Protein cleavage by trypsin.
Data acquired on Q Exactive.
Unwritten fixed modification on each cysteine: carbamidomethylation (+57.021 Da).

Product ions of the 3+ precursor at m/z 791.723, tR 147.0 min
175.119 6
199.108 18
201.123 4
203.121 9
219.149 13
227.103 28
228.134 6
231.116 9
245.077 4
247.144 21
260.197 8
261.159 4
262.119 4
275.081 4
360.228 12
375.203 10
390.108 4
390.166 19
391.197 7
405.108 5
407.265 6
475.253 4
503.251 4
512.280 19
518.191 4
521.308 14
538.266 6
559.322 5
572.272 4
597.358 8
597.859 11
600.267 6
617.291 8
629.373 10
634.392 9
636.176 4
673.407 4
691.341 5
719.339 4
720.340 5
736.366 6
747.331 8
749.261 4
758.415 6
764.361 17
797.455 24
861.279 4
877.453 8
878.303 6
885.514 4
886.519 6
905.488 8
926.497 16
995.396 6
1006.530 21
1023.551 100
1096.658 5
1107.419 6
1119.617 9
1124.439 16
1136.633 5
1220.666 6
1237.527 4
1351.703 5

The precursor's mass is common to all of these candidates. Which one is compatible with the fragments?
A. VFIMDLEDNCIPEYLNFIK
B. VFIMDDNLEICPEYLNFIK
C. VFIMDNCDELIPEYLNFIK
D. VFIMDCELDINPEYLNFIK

The answer is C. Count the b and y ions that match: 13 for A, 11 for B, 16 for C and 11 for D.

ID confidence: 99%
Ion assignments:
| m/z | ion |
|---|---|
| 199.108 | int PE-CO |
| 219.149 | a2 |
| 227.103 | int PE |
| 228.134 | int LN |
| 245.077 | int DE |
| 247.144 | b2 |
| 260.197 | y2 |
| 261.159 | y4^2 |
| 262.119 | int NF |
| 275.081 | int NC |
| 360.228 | b3 |
| 375.203 | int LNF |
| 390.108 | int DNC |
| 390.166 | int PEY |
| 391.197 | int YLN |
| 405.108 | int CDE |
| 407.265 | y3 |
| 503.251 | int IPEY |
| 512.280 | y8^2 |
| 518.191 | int CDEL |
| 521.308 | y4 |
| 538.266 | int YLNF |
| 617.291 | int PEYLN |
| 634.392 | y5 |
| 720.340 | b6 |
| 764.361 | int PEYLNF |
| 797.455 | y6 |
| 926.497 | y7 |
| 995.396 | b8 |
| 1006.530 | y8-NH3 |
| 1023.551 | y8 |
| 1107.419 | b9-NH3 |
| 1119.617 | y9-NH3 |
| 1124.439 | b9 |
| 1136.633 | y9 |
| 1237.527 | b10 |